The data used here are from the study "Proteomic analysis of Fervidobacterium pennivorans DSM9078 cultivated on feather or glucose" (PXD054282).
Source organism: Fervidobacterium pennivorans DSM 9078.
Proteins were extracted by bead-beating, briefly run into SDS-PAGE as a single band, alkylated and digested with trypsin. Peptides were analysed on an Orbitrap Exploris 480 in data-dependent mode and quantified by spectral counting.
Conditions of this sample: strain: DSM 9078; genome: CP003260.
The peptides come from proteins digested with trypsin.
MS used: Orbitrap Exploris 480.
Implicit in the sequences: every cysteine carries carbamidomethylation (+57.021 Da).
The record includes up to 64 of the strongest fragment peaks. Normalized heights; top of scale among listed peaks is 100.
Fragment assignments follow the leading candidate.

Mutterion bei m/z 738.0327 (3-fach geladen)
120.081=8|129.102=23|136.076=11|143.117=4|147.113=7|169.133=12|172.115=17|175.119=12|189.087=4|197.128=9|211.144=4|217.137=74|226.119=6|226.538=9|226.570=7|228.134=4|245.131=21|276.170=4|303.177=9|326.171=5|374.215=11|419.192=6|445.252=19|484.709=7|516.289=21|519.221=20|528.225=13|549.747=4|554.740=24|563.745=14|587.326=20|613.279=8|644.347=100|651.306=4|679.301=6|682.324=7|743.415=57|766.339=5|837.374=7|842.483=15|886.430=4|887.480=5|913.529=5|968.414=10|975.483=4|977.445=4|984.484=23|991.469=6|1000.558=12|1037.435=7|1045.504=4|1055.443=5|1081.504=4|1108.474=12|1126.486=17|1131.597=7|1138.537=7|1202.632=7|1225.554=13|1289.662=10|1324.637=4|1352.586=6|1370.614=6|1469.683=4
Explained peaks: 169.133 PV-CO internal, 175.119 y1, 197.128 PV internal, 211.144 IP internal, 217.137 a2, 228.134 VGA internal, 245.131 b2, 303.177 y3, 326.171 PVE internal, 374.215 y4, 445.252 y5, 516.289 y6, 587.326 y7, 644.347 y8, 679.301 PVESEH internal, 743.415 y9, 842.483 y10, 886.430 y19²⁺, 913.529 y11, 975.483 y21-H2O²⁺, 984.484 y21²⁺, 1000.558 y12, 1081.504 b10, 1131.597 y13, 1202.632 y14, 1289.662 y15, 1352.586 b13-H2O, 1370.614 b13, 1469.683 b14
Top candidate: MIPVESEHSAMSAVVGAAAAGAR, probability 99%
Mods: none; Molecular formula: C92H154N28O31S2; Calculated mass: 2211.0776 Da; Precursor mass error: -0.6 ppm; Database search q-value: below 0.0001; Protein's organism: Fervidobacterium pennivorans